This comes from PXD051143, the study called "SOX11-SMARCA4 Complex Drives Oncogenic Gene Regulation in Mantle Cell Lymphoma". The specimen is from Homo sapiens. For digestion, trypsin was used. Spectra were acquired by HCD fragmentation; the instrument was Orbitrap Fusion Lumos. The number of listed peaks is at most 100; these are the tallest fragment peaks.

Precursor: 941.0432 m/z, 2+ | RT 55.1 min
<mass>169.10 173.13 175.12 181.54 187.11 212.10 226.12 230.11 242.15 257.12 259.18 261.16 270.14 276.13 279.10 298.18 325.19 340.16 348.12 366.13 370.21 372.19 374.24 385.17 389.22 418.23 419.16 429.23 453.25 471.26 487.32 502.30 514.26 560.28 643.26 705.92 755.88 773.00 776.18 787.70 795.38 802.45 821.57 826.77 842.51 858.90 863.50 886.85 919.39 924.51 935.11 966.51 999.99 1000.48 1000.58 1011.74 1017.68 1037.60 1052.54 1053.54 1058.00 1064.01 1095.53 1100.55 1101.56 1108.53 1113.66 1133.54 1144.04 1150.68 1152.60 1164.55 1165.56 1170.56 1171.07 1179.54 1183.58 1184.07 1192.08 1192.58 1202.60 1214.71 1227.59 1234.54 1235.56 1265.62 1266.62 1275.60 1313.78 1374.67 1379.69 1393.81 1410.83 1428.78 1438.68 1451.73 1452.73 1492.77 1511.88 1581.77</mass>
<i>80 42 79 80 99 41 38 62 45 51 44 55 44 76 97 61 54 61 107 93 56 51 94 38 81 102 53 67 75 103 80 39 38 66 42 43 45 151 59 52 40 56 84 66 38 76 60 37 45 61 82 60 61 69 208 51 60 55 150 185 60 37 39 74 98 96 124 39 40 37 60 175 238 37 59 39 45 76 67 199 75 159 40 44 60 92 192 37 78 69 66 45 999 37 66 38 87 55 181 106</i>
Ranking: {"LGAQTPVTISANQIILNK": "99%"}
Formula: C83H145N23O26 | Precursor error: -0.7 ppm | Backbone bonds with an ion: 11 of 17 | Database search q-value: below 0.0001 | Taxon: Homo sapiens | Order not fixed by the main ion series: L1-A3, S10-A11, N12-I14, N17-K18
Identified fragments: b(3) (242.15), internal GAQ (257.12), y(2) (261.16), internal TPV (298.18), b(4) (370.21), y(3) (374.24), b(5)-H2O (453.25), b(5) (471.26), y(4) (487.32), y(13)++ (705.92), y(7) (842.51), b(9)-H2O (863.50), y(9) (1000.58), y(10) (1113.66), y(11) (1214.71), y(12) (1313.78), y(13)-NH3 (1393.81), y(13) (1410.83), y(14) (1511.88)